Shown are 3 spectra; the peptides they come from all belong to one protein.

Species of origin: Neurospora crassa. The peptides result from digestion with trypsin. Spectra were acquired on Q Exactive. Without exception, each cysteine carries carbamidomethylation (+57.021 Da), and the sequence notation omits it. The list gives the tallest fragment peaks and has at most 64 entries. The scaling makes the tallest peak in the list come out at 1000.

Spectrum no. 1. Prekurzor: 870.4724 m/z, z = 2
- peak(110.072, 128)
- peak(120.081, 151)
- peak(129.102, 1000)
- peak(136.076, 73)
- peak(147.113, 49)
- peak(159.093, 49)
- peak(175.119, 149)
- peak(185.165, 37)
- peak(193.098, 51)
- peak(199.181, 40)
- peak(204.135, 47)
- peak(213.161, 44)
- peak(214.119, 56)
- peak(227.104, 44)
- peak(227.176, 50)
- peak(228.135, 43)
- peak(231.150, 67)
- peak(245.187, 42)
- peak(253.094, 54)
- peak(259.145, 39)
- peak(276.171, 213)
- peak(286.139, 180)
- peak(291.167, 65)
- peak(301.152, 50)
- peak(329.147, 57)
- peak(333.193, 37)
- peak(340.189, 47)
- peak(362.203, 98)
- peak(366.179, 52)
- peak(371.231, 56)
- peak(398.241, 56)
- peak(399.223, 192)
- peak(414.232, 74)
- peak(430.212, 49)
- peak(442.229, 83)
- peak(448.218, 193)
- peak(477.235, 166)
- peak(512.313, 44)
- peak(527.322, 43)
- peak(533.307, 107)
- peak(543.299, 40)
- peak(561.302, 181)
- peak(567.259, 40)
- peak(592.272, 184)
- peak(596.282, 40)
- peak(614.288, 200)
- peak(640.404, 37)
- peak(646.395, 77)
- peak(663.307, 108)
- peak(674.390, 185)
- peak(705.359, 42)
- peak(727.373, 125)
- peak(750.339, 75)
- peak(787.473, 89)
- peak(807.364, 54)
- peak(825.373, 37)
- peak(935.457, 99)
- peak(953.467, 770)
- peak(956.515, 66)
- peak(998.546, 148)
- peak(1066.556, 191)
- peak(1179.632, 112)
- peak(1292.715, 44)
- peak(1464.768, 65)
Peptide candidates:
1) FKGDIIIPELHDASGK - 99%
Peak identities:
Imm-H 110.072
Imm-F 120.081
y1-H2O 129.102
y1 147.113
int II-CO 199.181
y2 204.135
int PE 227.104
int II 227.176
int HD 253.094
b2-NH3 259.145
b2 276.171
int GDI 286.139
y3 291.167
int KGD 301.152
b3 333.193
int IPE 340.189
y4 362.203
int LHD 366.179
int GDII 399.223
int KGDI 414.232
b4-H2O 430.212
b4 448.218
y5 477.235
a5 533.307
b5-H2O 543.299
b5 561.302
int PELHD 592.272
y6-H2O 596.282
y6 614.288
a6 646.395
int PELHDA 663.307
b6 674.390
y7 727.373
b7 787.473
y9-H2O 935.457
y9 953.467
y10 1066.556
y11 1179.632
y12 1292.715
y14 1464.768

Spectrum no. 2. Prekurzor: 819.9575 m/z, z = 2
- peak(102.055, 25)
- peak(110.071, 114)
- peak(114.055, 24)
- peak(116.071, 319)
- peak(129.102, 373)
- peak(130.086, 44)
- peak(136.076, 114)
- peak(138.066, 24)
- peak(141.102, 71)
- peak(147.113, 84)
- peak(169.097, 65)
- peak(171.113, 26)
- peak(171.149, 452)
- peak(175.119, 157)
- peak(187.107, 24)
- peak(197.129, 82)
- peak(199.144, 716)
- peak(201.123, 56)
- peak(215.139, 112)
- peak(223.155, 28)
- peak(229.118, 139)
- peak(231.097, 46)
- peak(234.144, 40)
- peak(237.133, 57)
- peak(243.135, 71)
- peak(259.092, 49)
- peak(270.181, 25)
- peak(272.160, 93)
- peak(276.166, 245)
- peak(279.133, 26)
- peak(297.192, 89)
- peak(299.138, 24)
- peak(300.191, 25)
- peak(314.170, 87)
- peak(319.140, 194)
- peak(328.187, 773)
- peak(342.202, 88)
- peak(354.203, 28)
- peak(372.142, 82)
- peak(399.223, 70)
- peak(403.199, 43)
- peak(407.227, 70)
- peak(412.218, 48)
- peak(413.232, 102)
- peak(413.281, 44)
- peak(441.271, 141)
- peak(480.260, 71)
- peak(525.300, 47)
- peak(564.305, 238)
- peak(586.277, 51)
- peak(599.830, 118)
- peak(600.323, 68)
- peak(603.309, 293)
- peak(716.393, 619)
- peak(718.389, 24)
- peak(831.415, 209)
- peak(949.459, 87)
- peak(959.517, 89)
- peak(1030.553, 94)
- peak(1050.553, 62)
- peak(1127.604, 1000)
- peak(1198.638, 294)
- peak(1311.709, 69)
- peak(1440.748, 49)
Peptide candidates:
1) VVEIAPAKDLPTETR - 99%
Peak identities:
Imm-E 102.055
int AP-CO 141.102
int AP 169.097
a2 171.149
y1 175.119
b2 199.144
int VE-CO 201.123
int EI-CO 215.139
int VE 229.118
int TE 231.097
int EI 243.135
y2 276.166
int PAK 297.192
a3 300.191
int EIA 314.170
b3 328.187
int VEI 342.202
int PAKD 412.218
b4 441.271
y8^2+ 480.260
int PAKDL 525.300
y10^2+ 564.305
y5-NH3 586.277
y11^2+ 599.830
y5 603.309
y6 716.393
y7 831.415
y8 959.517
y9 1030.553
y10 1127.604
y11 1198.638

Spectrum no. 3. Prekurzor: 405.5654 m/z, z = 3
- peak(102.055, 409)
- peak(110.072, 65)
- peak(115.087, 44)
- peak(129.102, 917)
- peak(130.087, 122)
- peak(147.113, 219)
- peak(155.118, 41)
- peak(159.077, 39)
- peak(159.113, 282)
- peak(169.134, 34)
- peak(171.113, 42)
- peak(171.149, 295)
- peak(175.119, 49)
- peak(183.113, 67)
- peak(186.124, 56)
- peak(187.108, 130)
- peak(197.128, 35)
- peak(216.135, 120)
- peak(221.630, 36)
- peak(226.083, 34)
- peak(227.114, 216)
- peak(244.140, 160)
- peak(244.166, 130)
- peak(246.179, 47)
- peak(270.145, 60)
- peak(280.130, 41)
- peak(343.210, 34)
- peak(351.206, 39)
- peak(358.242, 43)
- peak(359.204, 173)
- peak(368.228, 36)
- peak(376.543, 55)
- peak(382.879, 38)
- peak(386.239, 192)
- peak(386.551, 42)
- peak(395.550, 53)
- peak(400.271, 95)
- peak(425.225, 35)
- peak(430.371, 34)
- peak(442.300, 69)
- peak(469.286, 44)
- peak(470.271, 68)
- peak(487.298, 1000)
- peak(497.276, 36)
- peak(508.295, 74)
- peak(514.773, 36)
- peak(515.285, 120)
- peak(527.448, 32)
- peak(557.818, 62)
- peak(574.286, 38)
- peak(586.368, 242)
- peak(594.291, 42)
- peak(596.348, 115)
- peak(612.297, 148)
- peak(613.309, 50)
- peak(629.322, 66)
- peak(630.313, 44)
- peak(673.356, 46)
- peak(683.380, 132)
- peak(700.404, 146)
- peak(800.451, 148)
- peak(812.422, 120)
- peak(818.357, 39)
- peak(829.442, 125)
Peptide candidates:
1) KASVENVSRPK - 99%
Peak identities:
Imm-E 102.055
y1-H2O 129.102
y1-NH3 130.087
y1 147.113
int AS 159.077
int SV-CO 159.113
b2-NH3 183.113
int SV 187.108
int SR 244.140
y2 244.166
b3-NH3 270.145
int VSR 343.210
a4 358.242
b4-H2O 368.228
b4 386.239
y3 400.271
y4-H2O 469.286
y4-NH3 470.271
y4 487.298
b5-H2O 497.276
b5 515.285
y5 586.368
b6-NH3 612.297
b6 629.322
y6-NH3 683.380
y6 700.404
y7-NH3 812.422
y7 829.442

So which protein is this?
Pyruvate carboxylase (suc, Q7SHV6).

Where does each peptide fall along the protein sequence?
VVEIAPAKDLPTETR (277-291), FKGDIIIPELHDASGK (526-541), KASVENVSRPK (1102-1112).

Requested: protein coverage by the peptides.
They cover 4% of the protein, 42 of its 1192 residues.